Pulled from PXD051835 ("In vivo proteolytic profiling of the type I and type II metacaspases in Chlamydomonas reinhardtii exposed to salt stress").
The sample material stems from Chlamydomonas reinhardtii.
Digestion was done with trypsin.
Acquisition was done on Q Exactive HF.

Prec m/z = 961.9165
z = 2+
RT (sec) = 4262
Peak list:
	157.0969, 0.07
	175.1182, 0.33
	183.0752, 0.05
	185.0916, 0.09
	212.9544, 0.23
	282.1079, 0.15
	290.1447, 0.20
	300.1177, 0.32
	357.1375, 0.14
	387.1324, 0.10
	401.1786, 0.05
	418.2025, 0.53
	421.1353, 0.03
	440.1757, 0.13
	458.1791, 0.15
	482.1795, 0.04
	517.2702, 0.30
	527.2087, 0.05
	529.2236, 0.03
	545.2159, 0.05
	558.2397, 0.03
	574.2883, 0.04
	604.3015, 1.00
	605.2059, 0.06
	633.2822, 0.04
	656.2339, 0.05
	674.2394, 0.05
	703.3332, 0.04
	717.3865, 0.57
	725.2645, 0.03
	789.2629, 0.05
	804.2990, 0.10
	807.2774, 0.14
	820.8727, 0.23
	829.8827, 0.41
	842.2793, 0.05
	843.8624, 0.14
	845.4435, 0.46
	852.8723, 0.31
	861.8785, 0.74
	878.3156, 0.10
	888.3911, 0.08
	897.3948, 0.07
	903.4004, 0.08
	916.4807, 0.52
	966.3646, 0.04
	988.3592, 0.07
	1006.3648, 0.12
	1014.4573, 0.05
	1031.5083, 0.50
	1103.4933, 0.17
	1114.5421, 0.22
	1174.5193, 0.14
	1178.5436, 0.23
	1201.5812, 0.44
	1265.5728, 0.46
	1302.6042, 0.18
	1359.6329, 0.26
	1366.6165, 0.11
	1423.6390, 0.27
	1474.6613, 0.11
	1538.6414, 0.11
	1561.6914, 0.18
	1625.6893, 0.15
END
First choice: (ac)-SAPSDGTSM(ox)DAQLSVQDR [90%]
PTMs: acetylation on the N-terminus and oxidation on M9
Formula: C75H123N23O34S
Monoisotopic mass: 1921.8323 Da
Mass error: -7.2 ppm
Matched intensity: 75%
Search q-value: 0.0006
Source protein: CTLH domain-containing protein (CHLRE_08g382515v5, A0A2K3DI48)
Species: Chlamydomonas reinhardtii
Measured neutral mass: 1921.818 Da
Labelled peaks: int(PS-CO) at 157.0969; y1+ at 175.1182; b2-H2O+ at 183.0752; int(PS) at 185.0916; int(PSD-H2O) at 282.1079; y2+ at 290.1447; int(PSD) at 300.1177; int(PSDG) at 357.1375; y3-NH3+ at 401.1786; y3+ at 418.2025; int(SM(ox)DA) at 421.1353; y4+ at 517.2702; int(PSDGTS) at 545.2159; y5+ at 604.3015; y6+ at 717.3865; y16-CH4SO++ at 829.8827; y7+ at 845.4435; y16-H2O++ at 852.8723; y16++ at 861.8785; y17-H2O++ at 888.3911; y17++ at 897.3948; y8+ at 916.4807; y9+ at 1031.5083; y10-CH4SO+ at 1114.5421; y10+ at 1178.5436; y11-CH4SO+ at 1201.5812; y11+ at 1265.5728; y12+ at 1366.6165; y13+ at 1423.6390; y14-CH4SO+ at 1474.6613; y15-CH4SO+ at 1561.6914; y15+ at 1625.6893